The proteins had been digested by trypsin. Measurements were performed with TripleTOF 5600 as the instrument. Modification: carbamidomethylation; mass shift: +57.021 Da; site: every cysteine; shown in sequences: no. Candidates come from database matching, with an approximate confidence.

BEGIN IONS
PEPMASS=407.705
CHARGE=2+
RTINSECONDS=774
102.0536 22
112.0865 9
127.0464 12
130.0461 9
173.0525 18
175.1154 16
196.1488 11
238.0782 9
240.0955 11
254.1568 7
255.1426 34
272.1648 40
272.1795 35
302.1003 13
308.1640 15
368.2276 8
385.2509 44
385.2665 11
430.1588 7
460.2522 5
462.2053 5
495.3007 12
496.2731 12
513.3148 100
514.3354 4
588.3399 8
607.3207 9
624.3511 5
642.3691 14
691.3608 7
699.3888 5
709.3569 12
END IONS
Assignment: DGEQLPR
Conf.: fairly high, 95%
Modifications: none
Chemical formula: C33H55N11O13
Calculated monoisotopic mass: 813.3981 Da
Backbone bonds with an ion: 4 of 6
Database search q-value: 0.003
Neutral mass: 813.395 Da
Specificity: one end was not made by the enzyme
Fragment matches:
immonium R-NH3: 112.0865
b2: 173.0525
y2-NH3: 255.1426
b3: 302.1003
y3-NH3: 368.2276
y3: 385.2509
b4: 430.1588
y4: 513.3148
y5-H2O: 624.3511
y5: 642.3691
y6: 699.3888